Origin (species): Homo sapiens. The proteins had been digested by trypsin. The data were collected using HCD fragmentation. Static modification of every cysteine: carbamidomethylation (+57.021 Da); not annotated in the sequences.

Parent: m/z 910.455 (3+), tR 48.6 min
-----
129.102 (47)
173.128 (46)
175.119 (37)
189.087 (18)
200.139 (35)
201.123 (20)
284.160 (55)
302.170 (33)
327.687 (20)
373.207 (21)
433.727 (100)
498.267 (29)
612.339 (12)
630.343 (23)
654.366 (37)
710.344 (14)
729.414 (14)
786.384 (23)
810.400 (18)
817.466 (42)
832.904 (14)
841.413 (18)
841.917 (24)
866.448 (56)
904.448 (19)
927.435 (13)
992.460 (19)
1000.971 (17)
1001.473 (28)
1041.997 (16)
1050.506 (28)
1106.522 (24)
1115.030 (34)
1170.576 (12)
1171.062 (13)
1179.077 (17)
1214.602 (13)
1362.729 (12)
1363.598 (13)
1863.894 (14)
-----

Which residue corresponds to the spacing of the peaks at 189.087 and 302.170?
The residue matching the gap of 113.083 is leucine or isoleucine (L/I), residue mass 113.084.

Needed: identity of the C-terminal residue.
Residue: arginine (R).

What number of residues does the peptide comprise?
The peptide has 24 residues.

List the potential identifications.
TSLAKEVFGDTLNESRDPDRPPER
Confidence: confident, 99%

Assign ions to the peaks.
173.128 = internal-SL-CO, 175.119 = y1, 189.087 = b2, 200.139 = internal-AK, 201.123 = internal-SL, 284.160 = b3-H2O, 302.170 = b3, 327.687 = y5^2, 373.207 = b4, 433.727 = y7^2, 498.267 = y4, 612.339 = b6-H2O, 630.343 = b6, 654.366 = y5, 729.414 = b7, 832.904 = y14-NH3^2, 841.413 = y14^2, 841.917 = y14^2 M+1, 866.448 = y7, 904.448 = precursor-H2O^3, 927.435 = y16^2, 992.460 = y17-NH3^2, 1000.971 = y17^2, 1001.473 = y17^2 M+1, 1041.997 = y18-NH3^2, 1050.506 = y18^2, 1106.522 = y19-NH3^2, 1115.030 = y19^2, 1179.077 = y20^2, 1214.602 = y21^2, 1863.894 = b17

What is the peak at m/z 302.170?
The peak at m/z 302.170 is the ion b3, which here means the first 3 residues (TSL), charge 1+.

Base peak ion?
m/z 433.727 = y7^2; the last 7 residues (PDRPPER), charge 2+.

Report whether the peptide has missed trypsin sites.
2 in total, after K5 and R16.

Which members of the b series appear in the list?
b2, b3, b4, b6, b7 and b17.